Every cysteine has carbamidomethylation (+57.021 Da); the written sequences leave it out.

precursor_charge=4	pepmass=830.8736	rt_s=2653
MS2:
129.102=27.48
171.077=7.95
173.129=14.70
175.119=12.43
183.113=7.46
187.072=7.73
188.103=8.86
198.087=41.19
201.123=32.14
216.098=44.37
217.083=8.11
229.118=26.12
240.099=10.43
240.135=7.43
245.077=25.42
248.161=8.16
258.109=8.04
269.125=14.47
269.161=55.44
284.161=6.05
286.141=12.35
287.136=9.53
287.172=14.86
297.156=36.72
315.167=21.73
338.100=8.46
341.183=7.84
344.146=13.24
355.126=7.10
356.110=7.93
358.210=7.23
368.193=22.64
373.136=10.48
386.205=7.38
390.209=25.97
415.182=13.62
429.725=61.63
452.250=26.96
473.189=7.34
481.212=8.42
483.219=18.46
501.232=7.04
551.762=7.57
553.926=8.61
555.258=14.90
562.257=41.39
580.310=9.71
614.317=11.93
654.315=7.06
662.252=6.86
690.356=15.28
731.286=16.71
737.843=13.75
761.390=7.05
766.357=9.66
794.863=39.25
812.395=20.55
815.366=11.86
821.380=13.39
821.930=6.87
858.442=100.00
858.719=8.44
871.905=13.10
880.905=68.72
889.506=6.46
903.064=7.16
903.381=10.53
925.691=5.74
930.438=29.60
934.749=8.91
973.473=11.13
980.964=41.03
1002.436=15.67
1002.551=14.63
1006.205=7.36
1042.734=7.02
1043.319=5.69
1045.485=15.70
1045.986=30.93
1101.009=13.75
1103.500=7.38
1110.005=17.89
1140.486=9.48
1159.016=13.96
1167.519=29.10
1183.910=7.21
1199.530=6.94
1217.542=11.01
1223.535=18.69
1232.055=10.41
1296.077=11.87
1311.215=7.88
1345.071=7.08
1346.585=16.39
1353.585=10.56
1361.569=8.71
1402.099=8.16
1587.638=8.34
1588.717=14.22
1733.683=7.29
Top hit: GGTVADLDEQDEETVTAGGKEDEDPAKGDQSR with an M+1 precursor - 90%
Modified residues: none; Matched intensity: 73%; Cleavages seen: 27 of 31; Taxon: Homo sapiens; Neutral mass: 3319.465 Da (M+1 peak); Order not fixed by the main ion series: G1-T3, G28-D29, Q30-S31
Ion assignments:
y1	175.119
y3	390.209
y5	562.257
y6	690.356
y7	761.390
y8	858.442
y8²⁺	429.725
y9	973.473
y10²⁺	551.762
y11	1217.542
y12	1346.585
y13²⁺	737.843
y14²⁺	766.357
y15	1588.717
y15²⁺	794.863
y16³⁺	553.926
y17²⁺	880.905
y18²⁺	930.438
y19²⁺	980.964
y19³⁺	654.315
y20²⁺	1045.485
y21²⁺	1110.005
y22²⁺	1167.519
y23³⁺	821.380
y24²⁺	1296.077
y25²⁺	1353.585
y28³⁺	1002.436
b3	216.098
b4	315.167
b5	386.205
b6	501.232
b7	614.317
y11-H2O	1199.530
y17-H2O²⁺	871.905
y21-H2O²⁺	1101.009
y22-NH3²⁺	1159.016
y25-NH3²⁺	1345.071
b3-H2O	198.087
b4-H2O	297.156
b5-H2O	368.193
b6-H2O	483.219
a3	188.103
a4	287.172
a5	358.210
TV-CO internal	173.129
TV-H2O internal	183.113
AD internal	187.072
TV internal	201.123
DE-CO internal	217.083
DL internal	229.118
EQ-H2O internal	240.099
DE internal	245.077
EQ internal	258.109
VAD internal	286.141
TAGG internal	287.136
DLD internal	344.146
DEQ-H2O internal	355.126
DEQ internal	373.136
ADLD internal	415.182
DLDE internal	473.189
y20²⁺ 13C	1045.986

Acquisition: Organism of origin: Homo sapiens. Sample details: clinical group: histologically normal; time: adult; material: ovary; extract: SDS-PAGE gel protein fractionation; method: gel fractionation, LTQ Orbitrap Elite; fraction: 07. The proteins had been digested by trypsin. The technique used to fragment the peptides was HCD.